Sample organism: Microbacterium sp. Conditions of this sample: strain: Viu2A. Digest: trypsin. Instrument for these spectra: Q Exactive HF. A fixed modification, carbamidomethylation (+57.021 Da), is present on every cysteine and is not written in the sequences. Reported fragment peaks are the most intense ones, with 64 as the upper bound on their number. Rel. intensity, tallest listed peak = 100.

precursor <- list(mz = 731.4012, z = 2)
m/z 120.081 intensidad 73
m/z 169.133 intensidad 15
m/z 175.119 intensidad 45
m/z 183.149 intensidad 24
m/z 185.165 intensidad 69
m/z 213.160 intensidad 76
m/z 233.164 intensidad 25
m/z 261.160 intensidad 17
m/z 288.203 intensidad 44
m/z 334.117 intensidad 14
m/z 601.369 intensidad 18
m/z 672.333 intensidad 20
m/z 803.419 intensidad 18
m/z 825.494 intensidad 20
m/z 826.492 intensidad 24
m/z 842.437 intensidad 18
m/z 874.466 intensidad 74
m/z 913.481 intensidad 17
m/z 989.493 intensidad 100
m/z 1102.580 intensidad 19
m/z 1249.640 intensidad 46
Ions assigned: 175.12 y1 +R; 601.37 y5; 803.42 y7 +SD; 874.47 y8 +A; 989.49 y9 +D; 1102.58 y10 +L; 1249.64 y11 +F; 213.16 b2 +VL; 185.17 a2; 233.16 int. LF-CO; 261.16 int. LF; 120.08 F immonium
Peptide call: VLFLDASDDVLVR
Estimated probability: 99%
Modified residues: none | Theoretical neutral mass: 1460.7875 Da | Explained intensity: 75% | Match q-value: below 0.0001 | Residues whose order the peaks leave open: V1-L2, S7-D8, D9-V12